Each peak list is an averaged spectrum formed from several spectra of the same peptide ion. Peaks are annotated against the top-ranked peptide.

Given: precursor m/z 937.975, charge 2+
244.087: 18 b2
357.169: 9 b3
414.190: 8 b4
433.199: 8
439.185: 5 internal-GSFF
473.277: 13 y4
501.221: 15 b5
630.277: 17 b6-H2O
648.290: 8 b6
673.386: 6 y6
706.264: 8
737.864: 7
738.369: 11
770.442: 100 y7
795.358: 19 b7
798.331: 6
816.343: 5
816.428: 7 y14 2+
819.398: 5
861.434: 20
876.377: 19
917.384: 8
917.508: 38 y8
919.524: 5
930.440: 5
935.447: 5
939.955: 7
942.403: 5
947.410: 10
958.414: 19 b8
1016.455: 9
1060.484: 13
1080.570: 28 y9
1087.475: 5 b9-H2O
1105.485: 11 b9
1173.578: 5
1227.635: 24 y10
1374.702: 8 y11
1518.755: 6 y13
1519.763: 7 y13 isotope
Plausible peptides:
1. DQIGSFFYFPSLGLQR [firm, 99%]
Monoisotopic mass: 1873.9363 Da
Backbone bonds with an ion: 10 of 15

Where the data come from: Sample organism: Zea mays. Fragmentation type: CID.